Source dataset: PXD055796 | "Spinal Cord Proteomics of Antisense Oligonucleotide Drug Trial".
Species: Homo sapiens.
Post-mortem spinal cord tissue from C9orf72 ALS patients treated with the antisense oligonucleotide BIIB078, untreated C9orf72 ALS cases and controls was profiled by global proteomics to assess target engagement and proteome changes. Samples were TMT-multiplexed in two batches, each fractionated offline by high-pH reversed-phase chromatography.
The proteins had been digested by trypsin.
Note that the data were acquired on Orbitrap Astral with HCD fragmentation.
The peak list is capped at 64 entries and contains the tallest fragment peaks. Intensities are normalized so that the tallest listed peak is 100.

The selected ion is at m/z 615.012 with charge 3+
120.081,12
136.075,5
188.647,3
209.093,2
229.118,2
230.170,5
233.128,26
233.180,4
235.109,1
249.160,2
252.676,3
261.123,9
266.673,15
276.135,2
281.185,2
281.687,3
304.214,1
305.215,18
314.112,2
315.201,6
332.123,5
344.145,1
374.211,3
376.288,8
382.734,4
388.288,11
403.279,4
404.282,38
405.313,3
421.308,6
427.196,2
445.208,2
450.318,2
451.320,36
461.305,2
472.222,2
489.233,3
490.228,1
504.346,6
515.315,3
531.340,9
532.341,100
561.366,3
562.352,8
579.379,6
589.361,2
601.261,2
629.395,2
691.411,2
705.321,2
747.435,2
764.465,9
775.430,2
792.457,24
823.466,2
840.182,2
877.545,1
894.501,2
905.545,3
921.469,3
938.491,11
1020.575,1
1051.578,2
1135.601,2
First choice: none found